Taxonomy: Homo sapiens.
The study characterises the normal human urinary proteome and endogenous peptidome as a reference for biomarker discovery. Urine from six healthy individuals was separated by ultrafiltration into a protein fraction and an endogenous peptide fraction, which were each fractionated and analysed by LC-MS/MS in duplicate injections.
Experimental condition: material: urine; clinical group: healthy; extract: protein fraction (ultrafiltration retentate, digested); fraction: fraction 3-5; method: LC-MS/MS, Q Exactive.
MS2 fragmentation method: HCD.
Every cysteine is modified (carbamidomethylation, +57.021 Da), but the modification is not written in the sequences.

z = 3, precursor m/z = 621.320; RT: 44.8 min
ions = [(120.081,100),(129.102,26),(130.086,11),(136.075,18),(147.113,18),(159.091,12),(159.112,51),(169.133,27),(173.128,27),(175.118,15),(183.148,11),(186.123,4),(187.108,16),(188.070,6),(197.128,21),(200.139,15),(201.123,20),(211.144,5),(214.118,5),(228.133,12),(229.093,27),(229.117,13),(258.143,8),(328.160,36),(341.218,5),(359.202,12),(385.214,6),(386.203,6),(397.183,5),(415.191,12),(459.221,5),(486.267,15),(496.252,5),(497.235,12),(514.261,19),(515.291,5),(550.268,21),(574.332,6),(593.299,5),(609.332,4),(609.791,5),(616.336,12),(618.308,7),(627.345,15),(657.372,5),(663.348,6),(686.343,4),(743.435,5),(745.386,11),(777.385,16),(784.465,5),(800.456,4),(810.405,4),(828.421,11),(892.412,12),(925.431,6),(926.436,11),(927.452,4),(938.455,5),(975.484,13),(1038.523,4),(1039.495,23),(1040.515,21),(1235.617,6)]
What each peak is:
120.081 → immonium F
159.112 → a2
328.160 → int(VNN)
169.133 → int(PV-CO)
229.093 → int(NN)
129.102 → y1-H2O
1039.495 → y8
197.128 → int(PV)
550.268 → y4
514.261 → b5
147.113 → y1
187.108 → b2
777.385 → y6
627.345 → b6
200.139 → int(NL-CO)
486.267 → a5
975.484 → y8-CH4SO
415.191 → b4
497.235 → b5-NH3
892.412 → y7
228.133 → int(NL)
130.086 → y1-NH3
828.421 → y7-CH4SO
183.148 → int(LP-CO)
258.143 → y2-NH3
618.308 → y10(2+)
386.203 → y3-NH3
663.348 → y5
1235.617 → y10
496.252 → b5-H2O
214.118 → int(VN)
459.221 → int(PVFD)
397.183 → b4-H2O
211.144 → int(LP)
609.791 → y10-NH3(2+)
609.332 → b6-H2O
186.123 → int(VN-CO)
What it could be:
1. SVNNVLPVFDNLM(+15.99)QQK 99%
Formula: C81H132N22O26S; Calculated monoisotopic mass: 1860.9404 Da; Protein's organism: Homo sapiens; Observed mass: 1860.938 Da; Residues the ladder does not order: S1-V2, P7-V8, M13-Q15